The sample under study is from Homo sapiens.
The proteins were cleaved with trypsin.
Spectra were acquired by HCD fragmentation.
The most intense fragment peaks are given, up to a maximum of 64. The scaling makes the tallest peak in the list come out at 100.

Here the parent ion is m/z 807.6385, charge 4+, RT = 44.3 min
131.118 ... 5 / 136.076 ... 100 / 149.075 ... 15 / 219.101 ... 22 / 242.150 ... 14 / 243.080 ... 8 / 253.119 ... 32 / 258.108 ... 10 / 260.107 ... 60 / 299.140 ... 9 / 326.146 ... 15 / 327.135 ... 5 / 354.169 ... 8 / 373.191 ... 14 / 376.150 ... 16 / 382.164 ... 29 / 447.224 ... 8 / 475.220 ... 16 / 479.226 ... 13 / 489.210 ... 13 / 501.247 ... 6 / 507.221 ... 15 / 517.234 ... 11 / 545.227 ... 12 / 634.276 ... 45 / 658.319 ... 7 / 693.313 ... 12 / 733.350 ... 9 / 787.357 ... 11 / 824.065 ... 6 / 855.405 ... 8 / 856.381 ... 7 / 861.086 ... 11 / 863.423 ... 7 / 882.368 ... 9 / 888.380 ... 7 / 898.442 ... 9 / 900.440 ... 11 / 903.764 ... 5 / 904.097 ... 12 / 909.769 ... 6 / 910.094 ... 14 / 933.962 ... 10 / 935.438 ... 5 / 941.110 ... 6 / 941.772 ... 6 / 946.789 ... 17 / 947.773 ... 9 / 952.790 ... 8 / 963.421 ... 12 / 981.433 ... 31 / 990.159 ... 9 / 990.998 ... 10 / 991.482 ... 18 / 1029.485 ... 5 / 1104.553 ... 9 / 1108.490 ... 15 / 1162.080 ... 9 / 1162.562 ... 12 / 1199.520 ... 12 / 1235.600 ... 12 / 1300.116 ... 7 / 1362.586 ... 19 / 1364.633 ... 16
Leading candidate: MQLQEQFDNLNAAHETSKLEIEASHSEK, probability 99%
Mods: none; Monoisotopic mass: 3226.5201 Da; Share of listed intensity explained: 26%; Protein match: Microtubule-associated tumor suppressor 1 (MTUS1, Q9ULD2); Position in protein: 1031-1058; Taxon: Homo sapiens; Precursor neutral mass: 3226.525 Da; Residues whose order the peaks leave open: M1-Q2, E5-Q6, N9-L10, A13-L19, A23-S24, H25-K28
Labelled peaks:
m/z 243.080: b2-NH3
m/z 260.107: b2
m/z 373.191: b3
m/z 501.247: b4
m/z 658.319: y6
m/z 787.357: y7
m/z 824.065: y22³⁺
m/z 888.380: b7-NH3
m/z 898.442: y16²⁺
m/z 900.440: y8
m/z 909.769: y24³⁺
m/z 910.094: b24³⁺
m/z 933.962: y17²⁺
m/z 990.159: y26³⁺
m/z 990.998: y18²⁺
m/z 1029.485: y9
m/z 1104.553: y20²⁺
m/z 1162.080: y21²⁺
m/z 1235.600: y22²⁺
m/z 1364.633: b24²⁺